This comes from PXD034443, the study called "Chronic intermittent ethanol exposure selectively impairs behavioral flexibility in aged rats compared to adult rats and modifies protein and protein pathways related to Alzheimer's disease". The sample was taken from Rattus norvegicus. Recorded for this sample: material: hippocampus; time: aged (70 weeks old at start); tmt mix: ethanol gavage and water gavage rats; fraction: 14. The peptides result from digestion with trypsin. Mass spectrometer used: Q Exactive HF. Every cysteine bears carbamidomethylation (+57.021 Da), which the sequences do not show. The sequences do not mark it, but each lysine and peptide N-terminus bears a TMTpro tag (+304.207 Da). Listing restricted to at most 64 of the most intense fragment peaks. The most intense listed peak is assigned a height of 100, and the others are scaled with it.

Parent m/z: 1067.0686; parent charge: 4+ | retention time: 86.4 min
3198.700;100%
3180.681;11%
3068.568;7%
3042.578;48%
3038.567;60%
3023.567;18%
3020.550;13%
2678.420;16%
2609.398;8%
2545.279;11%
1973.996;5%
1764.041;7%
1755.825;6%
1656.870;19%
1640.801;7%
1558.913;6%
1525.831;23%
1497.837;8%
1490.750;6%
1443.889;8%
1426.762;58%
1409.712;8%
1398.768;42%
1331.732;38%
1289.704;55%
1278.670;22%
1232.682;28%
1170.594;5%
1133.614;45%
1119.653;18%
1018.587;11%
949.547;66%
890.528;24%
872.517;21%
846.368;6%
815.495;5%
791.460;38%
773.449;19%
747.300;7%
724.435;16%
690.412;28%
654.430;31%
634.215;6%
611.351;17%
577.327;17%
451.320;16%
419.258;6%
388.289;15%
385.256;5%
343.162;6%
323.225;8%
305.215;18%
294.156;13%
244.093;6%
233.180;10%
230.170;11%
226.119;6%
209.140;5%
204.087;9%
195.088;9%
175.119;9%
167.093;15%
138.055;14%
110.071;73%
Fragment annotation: 451.320 -> y1 +K, 611.351 -> y2 +C, 724.435 -> y3 +L, 949.547 -> y5 +PQ, 1119.653 -> y7 +GL, 1331.732 -> y9 +PD, 1764.041 -> y10 +K, 2609.398 -> y18, 419.258 -> b1 +N, 577.327 -> b3 +SA, 690.412 -> b4 +L, 791.460 -> b5 +T, 890.528 -> b6 +V, 1018.587 -> b7 +Q, 1133.614 -> b8 +D, 1232.682 -> b9 +V, 1289.704 -> b10 +G, 1426.762 -> b11 +H, 1525.831 -> b12 +V, 1656.870 -> b13 +M, 773.449 -> b5-18, 872.517 -> b6-18, 1398.768 -> a11, 1497.837 -> a12, 167.093 -> GH-28 internal, 195.088 -> GH internal, 226.119 -> PQ internal, 244.093 -> QD internal, 294.156 -> VGH internal, 343.162 -> VQD internal, 634.215 -> PGGMMC internal, 110.071 -> imm(H), 305.215 -> tag ion
Potential peptides:
  NSALTVQDVGHVMPGGMMCIVKPDGLPQLCK	near certain
Chemical formula: C166[13C]21H313N43[15N]6O52S5 | Intensity explained: 61% | Backbone bonds with an ion: 19 of 30 | Protein match: Disco-interacting protein 2 homolog B (Dip2b, A0ABK0M0J6) | Taxon: Rattus norvegicus